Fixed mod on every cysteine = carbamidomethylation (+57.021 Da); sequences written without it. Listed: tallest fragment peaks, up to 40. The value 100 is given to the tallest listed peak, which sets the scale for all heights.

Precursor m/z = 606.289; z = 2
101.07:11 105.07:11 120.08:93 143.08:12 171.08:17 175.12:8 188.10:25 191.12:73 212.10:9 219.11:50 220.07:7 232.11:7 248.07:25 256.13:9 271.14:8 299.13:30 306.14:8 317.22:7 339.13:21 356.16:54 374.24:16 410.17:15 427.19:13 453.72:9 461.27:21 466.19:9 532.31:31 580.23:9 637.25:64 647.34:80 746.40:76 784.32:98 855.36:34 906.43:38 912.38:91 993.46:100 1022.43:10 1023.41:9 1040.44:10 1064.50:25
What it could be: {"FASCVDASGGLK": "99%"}
Mods: only the fixed ones
Calculated monoisotopic mass: 1210.5652 Da
Share of listed intensity explained: 53%
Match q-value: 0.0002
Fragment annotation: {"120.08": "immonium F", "191.12": "a2", "219.11": "b2", "220.07": "internal-SC-28", "248.07": "internal-SC", "306.14": "b3", "317.22": "y3", "374.24": "y4", "453.72": "y9^2+", "461.27": "y5", "532.31": "y6", "647.34": "y7", "746.40": "y8", "906.43": "y9", "993.46": "y10", "1064.50": "y11"}

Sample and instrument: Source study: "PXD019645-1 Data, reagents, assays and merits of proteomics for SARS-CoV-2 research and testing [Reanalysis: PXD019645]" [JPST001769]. Digestion: trypsin. The instrument was Orbitrap Fusion Lumos.